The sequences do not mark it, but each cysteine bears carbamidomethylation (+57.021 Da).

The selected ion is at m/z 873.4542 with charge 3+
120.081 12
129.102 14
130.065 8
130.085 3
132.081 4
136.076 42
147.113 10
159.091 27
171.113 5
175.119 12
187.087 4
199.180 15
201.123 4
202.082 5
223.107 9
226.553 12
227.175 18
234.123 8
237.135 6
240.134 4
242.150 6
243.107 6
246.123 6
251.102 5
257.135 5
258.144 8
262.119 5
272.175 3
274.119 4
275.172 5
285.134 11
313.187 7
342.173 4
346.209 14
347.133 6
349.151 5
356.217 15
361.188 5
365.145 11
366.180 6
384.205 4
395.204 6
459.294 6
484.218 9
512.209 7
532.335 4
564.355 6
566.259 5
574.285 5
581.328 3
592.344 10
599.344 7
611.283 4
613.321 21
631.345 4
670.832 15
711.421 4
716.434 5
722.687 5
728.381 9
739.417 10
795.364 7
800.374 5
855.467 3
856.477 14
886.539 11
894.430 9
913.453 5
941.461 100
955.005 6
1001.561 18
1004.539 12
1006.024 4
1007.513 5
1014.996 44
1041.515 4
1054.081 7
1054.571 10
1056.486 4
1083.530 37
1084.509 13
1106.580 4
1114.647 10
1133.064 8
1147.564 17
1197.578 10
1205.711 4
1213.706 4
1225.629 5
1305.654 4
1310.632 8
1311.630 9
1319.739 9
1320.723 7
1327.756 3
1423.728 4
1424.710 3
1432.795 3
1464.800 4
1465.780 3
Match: YSNFVVTVEDHNVLN(deam)GLGSLIAQK [very strong, 99%]
Modified residues: deamidation on N15
Formula: C117H184N30O38
Calculated monoisotopic mass: 2617.3388 Da
Mass error: +0.8 ppm
Bond coverage: 15 of 23
Protein's organism: Fervidobacterium pennivorans
Measured neutral mass: 2617.341 Da
Residues the ladder does not order: Y1-S2, T7-H11, G16-L17, G18-L20
Fragment ions:
* 147.11 = y1+
* 275.17 = y2+
* 346.21 = y3+
* 459.29 = y4+
* 716.43 = y7+
* 886.54 = y9+
* 1001.56 = y10+
* 1114.65 = y11+
* 1213.71 = y12+
* 1327.76 = y13+
* 955.01 = y18++
* 1004.54 = y19++
* 1054.08 = y20++
* 251.10 = b2+
* 365.15 = b3+
* 512.21 = b4+
* 611.28 = b5+
* 129.10 = y1-H2O+
* 130.09 = y1-NH3+
* 258.14 = y2-NH3+
* 347.13 = b3-H2O+
* 1015.00 = b19-H2O++
* 223.11 = a2+
* 484.22 = a4+
* 313.19 = internal-IAQ
* 349.15 = internal-SNF
* 361.19 = internal-NFV
* 120.08 = imm F
* 136.08 = imm Y

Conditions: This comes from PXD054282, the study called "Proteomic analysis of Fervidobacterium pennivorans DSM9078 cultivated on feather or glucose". This sample is of Fervidobacterium pennivorans DSM 9078 origin. The study asks which enzymes the thermophilic anaerobe Fervidobacterium pennivorans DSM 9078 uses to degrade chicken feather keratin. Cells were grown with feather or glucose as the sole carbon source, and both the cellular proteome and the exoproteome were analysed by label-free shotgun proteomics. Experimental condition: strain: DSM 9078; genome: CP003260. The enzyme used for digestion was trypsin. What were the spectra measured on? Orbitrap Exploris 480.